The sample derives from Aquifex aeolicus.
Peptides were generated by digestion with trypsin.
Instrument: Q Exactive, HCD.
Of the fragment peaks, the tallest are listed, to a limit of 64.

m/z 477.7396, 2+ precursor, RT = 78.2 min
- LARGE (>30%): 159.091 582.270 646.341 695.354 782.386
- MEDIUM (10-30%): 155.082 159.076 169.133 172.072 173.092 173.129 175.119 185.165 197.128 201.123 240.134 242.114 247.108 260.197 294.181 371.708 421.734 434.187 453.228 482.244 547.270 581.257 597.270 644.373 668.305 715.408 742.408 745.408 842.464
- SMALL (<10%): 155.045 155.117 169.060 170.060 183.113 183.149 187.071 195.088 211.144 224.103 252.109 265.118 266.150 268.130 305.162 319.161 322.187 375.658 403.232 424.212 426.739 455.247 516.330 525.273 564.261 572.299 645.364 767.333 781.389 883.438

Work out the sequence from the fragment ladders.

For the precursor at m/z 477.7396 in charge state 2+, the neutral mass is 953.465 Da.

Series: y; read from: C-terminus; start: water plus a proton (19.018):
y1 175.119: +156.101 = R
y2 322.187: +147.068 = F
y3 453.228: +131.041 = M
y4 582.270: +129.042 = E
y5 695.354: +113.084 = L/I
y6 782.386: +87.032 = S
y7 883.438: +101.052 = T
Last y ion to whole peptide (MH+): 71.03 = A

The match is the peptide ATSIEMFR. Its calculated mass is 953.464 Da. Note that the steps do not separate L from I.

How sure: confident
Peak assignments: 155.082 is b2-18, 173.092 is b2, 175.119 is y1, 242.114 is b3-18, 305.162 is y2-17, 322.187 is y2, 453.228 is y3, 564.261 is y4-18, 582.270 is y4, 695.354 is y5, 782.386 is y6, 883.438 is y7